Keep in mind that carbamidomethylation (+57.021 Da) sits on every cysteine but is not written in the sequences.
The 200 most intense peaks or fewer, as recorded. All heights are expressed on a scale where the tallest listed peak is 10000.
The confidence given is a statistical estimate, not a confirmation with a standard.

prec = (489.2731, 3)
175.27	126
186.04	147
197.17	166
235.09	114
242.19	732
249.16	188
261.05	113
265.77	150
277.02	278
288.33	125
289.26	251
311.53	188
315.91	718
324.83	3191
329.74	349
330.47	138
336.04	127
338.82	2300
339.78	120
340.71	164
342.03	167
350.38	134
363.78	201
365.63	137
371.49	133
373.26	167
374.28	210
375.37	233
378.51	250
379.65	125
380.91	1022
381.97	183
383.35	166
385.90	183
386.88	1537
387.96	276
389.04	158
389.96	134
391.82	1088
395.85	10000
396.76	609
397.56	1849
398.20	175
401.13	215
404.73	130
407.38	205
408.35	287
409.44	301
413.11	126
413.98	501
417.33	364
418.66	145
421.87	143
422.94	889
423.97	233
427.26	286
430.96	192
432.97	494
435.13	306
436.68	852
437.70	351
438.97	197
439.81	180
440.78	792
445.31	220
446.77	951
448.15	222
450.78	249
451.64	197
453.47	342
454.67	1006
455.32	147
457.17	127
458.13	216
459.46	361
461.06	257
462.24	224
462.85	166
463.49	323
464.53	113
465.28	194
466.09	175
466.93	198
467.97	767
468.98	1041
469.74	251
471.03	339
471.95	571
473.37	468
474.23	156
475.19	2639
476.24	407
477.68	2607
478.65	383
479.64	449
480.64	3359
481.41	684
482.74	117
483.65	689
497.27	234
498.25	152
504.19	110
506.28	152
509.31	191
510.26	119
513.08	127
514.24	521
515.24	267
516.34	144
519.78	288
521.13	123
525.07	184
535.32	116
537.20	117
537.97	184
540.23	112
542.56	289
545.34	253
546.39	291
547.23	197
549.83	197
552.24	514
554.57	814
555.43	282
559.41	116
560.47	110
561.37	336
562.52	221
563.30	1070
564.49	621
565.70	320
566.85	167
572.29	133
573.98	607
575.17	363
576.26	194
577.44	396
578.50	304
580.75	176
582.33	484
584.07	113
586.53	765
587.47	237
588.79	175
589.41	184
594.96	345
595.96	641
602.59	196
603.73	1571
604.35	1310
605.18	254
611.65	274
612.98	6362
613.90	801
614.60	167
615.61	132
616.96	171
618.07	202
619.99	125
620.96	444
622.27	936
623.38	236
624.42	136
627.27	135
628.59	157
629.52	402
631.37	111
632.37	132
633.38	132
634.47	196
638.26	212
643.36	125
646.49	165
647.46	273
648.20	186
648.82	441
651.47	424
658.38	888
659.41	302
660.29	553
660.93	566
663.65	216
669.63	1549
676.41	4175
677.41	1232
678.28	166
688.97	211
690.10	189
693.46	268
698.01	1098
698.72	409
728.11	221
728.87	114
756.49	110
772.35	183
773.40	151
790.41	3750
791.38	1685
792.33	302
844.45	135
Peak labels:
374.28: y3
475.19: y4
622.27: y5
790.41: y7
395.85: y7^2+
612.98: y11^2+
669.63: y12^2+
446.77: y12^3+
698.01: y13^2+
242.19: b3
676.41: b7
338.82: b7^2+
422.94: b9^2+
658.38: b7-H2O
386.88: y7-H2O^2+ or b8^2+
603.73: b12^2+ or y11-H2O^2+
623.38: y5 isotope
659.41: b7-H2O isotope
677.41: b7 isotope
791.38: y7 isotope
First choice: AGLPHTVPAM[+15.9949]TLNK [high, 99%]
Modified residues: oxidation on M10
Monoisotopic mass: 1464.7759 Da
Mass error: +14.7 ppm
Share of listed intensity explained: 41%
Cleavages seen: 7 of 13
Neutral mass: 1464.797 Da

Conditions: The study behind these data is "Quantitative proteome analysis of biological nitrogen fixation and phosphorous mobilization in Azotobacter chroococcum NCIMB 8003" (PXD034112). Experimental condition: organism: Azotobacter chroococcum; strain: NCIMB 8003; material: cells. Protease: trypsin. Instrument: Orbitrap Fusion, CID. Expect fragment mass errors of up to 0.5 m/z.